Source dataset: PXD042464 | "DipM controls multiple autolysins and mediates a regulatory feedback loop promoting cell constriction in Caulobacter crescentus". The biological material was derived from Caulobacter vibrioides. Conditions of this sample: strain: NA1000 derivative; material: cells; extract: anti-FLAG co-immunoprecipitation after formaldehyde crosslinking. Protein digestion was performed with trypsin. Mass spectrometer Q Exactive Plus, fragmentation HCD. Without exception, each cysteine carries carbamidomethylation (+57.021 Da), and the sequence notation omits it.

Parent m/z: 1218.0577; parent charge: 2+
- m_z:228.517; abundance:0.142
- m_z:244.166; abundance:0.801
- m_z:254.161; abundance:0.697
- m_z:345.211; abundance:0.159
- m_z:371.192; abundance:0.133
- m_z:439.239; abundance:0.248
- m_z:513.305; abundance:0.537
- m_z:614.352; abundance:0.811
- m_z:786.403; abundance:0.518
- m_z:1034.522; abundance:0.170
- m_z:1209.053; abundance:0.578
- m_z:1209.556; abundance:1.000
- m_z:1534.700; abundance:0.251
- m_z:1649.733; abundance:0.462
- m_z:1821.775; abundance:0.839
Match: RPGQPGQQGQQQEDDGDTPATPK
Probability: 90%
PTMs: none | Chemical formula: C98H155N33O40 | Precursor error: -4.1 ppm | Matched intensity: 98% | Observed mass: 2434.101 Da
Peak assignments: 244.166 = y2, 254.161 = b2, 345.211 = y3, 371.192 = internal TPAT, 439.239 = b4, 513.305 = y5, 614.352 = y6, 786.403 = y8, 1034.522 = b10, 1209.053 = precursor-18(2+), 1209.556 = precursor-17(2+), 1534.700 = b14, 1649.733 = b15, 1821.775 = b17